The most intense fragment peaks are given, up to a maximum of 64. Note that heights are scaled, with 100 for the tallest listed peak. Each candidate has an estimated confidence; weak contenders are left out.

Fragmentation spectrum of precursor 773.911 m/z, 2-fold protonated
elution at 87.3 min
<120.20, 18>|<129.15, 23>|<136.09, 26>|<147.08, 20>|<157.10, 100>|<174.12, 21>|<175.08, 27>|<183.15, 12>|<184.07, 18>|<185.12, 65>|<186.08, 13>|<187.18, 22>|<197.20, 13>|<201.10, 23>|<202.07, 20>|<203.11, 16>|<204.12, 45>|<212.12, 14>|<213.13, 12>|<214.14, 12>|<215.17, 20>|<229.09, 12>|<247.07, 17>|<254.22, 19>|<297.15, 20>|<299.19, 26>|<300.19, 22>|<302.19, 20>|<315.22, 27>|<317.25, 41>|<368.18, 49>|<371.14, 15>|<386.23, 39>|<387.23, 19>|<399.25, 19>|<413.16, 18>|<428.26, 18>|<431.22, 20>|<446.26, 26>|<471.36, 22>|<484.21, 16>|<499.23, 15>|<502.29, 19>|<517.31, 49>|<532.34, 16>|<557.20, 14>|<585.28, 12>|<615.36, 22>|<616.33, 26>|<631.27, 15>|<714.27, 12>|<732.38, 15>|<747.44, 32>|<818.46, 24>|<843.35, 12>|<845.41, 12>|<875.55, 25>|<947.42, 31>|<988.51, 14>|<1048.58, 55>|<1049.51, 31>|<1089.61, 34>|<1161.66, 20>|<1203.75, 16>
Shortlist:
1. AINSLTEAMVAEIGK, 99%
Calculated mass: 1545.8072 Da
Intensity explained: 49%
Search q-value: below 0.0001
Source protein: 3-hydroxyisobutyryl-CoA hydrolase (echA9, I7GDU3)
Precursor neutral mass: 1545.807 Da
Fragment matches:
147.08 → y1
204.12 → y2
317.25 → y3
446.26 → y4
517.31 → y5
616.33 → y6
747.44 → y7
818.46 → y8
947.42 → y9
1048.58 → y10
1161.66 → y11
185.12 → b2
299.19 → b3
386.23 → b4
499.23 → b5
129.15 → y1-H2O
428.26 → y4-H2O
368.18 → b4-H2O
157.10 → a2
471.36 → a5
1049.51 → y10 iso1

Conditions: The biological material was derived from Mycolicibacterium smegmatis. Sample details: material: whole cells; medium: Middlebrook 7H9; time: mid-exponential phase (OD600 0.8); genotype: nagA deletion mutant. Proteins were proteolysed with trypsin. Instrument: Orbitrap Fusion. Fragments were measured at unit resolution, so match them within 0.5 m/z.